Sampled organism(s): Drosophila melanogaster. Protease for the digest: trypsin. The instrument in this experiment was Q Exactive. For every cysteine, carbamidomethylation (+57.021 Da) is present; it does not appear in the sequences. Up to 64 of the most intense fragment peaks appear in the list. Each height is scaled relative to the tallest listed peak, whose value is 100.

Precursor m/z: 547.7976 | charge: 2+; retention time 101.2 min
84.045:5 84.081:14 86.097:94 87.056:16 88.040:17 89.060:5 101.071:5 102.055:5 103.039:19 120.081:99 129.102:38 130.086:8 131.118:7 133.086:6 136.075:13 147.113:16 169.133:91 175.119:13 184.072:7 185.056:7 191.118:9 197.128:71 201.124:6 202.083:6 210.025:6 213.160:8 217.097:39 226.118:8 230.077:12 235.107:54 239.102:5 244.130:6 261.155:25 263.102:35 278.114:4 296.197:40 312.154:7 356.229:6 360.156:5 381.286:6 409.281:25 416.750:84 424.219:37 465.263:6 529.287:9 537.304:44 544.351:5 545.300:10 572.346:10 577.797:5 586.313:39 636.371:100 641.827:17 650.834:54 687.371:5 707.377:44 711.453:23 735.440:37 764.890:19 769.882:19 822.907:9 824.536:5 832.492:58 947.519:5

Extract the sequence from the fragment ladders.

A neutral mass of 1093.581 Da follows from the precursor at m/z 547.7976 with charge 2+.

The y ladder begins at 19.018 (water plus a proton) and is read from the C-terminus:
y1 147.113: +128.095 = K
y2 261.155: +114.042 = N
y3 424.219: +163.064 = Y
y4 537.304: +113.085 = L/I
y5 636.371: +99.067 = V
y6 735.440: +99.069 = V
y7 832.492: +97.052 = P
y8 947.519: +115.027 = D
Taking the last y ion from MH+ leaves 147.07 = F

b ions in order from the N-terminus, measured from a proton (1.007):
b2 263.102: +262.095 = a gap that could be D + F, or M + M
b3 360.156: +97.054 = P

The match is the peptide FDPVVLYNK. Its calculated mass is 1093.581 Da. The steps do not tell L from I, so the letters chosen there are not shown by the ladders.

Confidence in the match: 0.99
Peaks accounted for: 147.113 (y1); 261.155 (y2); 424.219 (y3); 537.304 (y4); 636.371 (y5); 735.440 (y6); 832.492 (y7); 416.750 (y7^2); 947.519 (y8); 263.102 (b2); 360.156 (b3); 129.102 (y1-H2O); 130.086 (y1-NH3); 244.130 (y2-NH3); 465.263 (y8-H2O^2); 235.107 (a2); 169.133 (internal PV-CO); 197.128 (internal PV); 213.160 (internal VL); 278.114 (internal YN); 296.197 (internal PVV); 312.154 (internal DPV); 409.281 (internal PVVL); 572.346 (internal PVVLY); 84.081 (imm. K-NH3); 86.097 (imm. L/I); 87.056 (imm. N); 88.040 (imm. D); 120.081 (imm. F); 136.075 (imm. Y)